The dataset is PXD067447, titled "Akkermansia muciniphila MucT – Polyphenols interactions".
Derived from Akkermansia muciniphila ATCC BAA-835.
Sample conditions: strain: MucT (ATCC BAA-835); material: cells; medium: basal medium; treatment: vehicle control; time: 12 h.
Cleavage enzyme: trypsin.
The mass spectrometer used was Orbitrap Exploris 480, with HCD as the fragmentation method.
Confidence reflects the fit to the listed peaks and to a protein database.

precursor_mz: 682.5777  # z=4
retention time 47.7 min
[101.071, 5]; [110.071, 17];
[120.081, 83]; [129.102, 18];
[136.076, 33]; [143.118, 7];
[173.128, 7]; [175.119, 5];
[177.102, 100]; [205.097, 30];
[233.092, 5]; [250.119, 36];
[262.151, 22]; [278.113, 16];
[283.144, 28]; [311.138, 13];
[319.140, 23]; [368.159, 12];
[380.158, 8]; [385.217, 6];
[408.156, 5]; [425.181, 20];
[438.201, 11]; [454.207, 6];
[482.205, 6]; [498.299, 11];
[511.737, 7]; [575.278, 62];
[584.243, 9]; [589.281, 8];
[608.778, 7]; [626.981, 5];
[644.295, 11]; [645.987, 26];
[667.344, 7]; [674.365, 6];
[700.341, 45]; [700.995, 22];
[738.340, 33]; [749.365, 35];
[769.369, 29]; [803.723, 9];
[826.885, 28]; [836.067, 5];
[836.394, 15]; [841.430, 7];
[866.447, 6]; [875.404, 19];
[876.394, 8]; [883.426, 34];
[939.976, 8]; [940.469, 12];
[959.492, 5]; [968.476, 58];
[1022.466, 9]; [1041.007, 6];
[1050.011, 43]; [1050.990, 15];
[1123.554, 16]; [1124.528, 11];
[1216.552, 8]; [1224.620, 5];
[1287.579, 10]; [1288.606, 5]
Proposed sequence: GFNYFYGILDHLAGHFHYPSESR, 99%
Modified residues: none
Calculated monoisotopic mass: 2726.2666 Da
Share of listed intensity explained: 83%
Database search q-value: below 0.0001
Order not fixed by the main ion series: G1-F2, H11-L12, G14-H15, P19-E21
Labelled peaks:
- 175.119: y1
- 262.151: y2
- 575.278: y5
- 738.340: y6
- 875.404: y7
- 438.201: y7++
- 1022.466: y8
- 511.737: y8++
- 1216.552: y10
- 608.778: y10++
- 1287.579: y11
- 644.295: y11++
- 769.369: y13++
- 826.885: y14++
- 883.426: y15++
- 589.281: y15+++
- 939.976: y16++
- 626.981: y16+++
- 968.476: y17++
- 645.987: y17+++
- 1050.011: y18++
- 700.341: y18+++
- 1123.554: y19++
- 749.365: y19+++
- 803.723: y20+++
- 205.097: b2
- 319.140: b3
- 482.205: b4
- 1041.007: y18-H2O++
- 177.102: a2
- 454.207: a4
- 250.119: internal-NY-CO
- 278.113: internal-NY
- 283.144: internal-YF-CO
- 311.138: internal-YF
- 368.159: internal-FYG
- 425.181: internal-FNY
- 110.071: imm. H
- 120.081: imm. F
- 136.076: imm. Y
- 940.469: y16++ isotope